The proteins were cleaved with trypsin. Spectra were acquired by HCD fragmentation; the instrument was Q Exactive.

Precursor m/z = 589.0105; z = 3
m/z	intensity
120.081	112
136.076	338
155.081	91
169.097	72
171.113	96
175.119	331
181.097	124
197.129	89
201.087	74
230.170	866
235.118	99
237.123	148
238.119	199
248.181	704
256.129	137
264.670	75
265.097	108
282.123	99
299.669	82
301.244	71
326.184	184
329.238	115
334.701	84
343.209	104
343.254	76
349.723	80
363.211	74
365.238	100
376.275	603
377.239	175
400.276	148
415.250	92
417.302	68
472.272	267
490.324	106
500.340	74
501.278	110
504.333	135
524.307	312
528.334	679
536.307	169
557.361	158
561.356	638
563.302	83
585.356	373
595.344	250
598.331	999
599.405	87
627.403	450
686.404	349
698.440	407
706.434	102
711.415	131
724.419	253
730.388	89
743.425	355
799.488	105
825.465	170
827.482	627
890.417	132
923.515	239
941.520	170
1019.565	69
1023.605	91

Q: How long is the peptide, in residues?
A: 16 residues in total.

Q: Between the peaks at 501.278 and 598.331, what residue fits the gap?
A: The gap comes to 97.053. The residue that fits is proline (P), residue mass 97.053.

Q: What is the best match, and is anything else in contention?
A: (+229.16)-GQGLTGPTLLPGTPAR, probability 0.99

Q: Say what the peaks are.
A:
- y1, 175.12
- intact tag, 230.17
- internal TGP-H2O, 238.12
- internal TGP, 256.13
- y6^2, 299.67
- y3-NH3, 326.18
- y3, 343.21
- b2, 415.25
- b3, 472.27
- y5, 501.28
- a4, 557.36
- b4, 585.36
- y6, 598.33
- b5, 686.40
- y7, 711.42
- b6, 743.43
- b8-H2O, 923.52
- b8, 941.52
Probable second peptide in the scan: (+229.16)-VAQVAEITYGQK(+229.16) [z=3] - y1 376.28, b2 400.28, y2 504.33, b3 528.33, y3 561.36, b4 627.40, b5 698.44, y4 724.42, y5 825.47, b6 827.48